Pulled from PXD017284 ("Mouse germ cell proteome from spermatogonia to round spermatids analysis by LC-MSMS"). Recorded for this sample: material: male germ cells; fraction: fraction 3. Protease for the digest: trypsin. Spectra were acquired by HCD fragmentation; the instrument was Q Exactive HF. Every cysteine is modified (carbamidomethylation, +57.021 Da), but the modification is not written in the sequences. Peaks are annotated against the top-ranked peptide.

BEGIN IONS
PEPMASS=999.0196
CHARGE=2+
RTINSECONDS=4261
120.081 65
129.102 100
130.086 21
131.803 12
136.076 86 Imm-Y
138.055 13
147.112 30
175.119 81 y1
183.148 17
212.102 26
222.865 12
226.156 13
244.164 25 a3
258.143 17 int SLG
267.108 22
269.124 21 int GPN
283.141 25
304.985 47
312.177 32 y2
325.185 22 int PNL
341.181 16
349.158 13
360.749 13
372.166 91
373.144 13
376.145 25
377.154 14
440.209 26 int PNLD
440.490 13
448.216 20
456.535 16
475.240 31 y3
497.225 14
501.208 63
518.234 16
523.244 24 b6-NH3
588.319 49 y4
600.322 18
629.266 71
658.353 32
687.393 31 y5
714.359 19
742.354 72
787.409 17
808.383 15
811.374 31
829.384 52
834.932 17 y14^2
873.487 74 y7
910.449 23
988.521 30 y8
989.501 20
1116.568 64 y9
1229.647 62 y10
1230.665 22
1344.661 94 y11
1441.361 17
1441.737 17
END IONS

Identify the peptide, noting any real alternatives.
  ASLGPNLDLQDSVVLYHR: firm, 99%

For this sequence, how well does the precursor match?
Referenced to the computed m/z of 999.0262, the error is -6.6 ppm.

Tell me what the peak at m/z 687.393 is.
For m/z 687.393, the assignment is y5: the last 5 residues (VLYHR), charge 1+.

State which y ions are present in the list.
y1, y2, y3, y4, y5, y7, y8, y9, y10, y11 and y14.

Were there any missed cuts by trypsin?
No.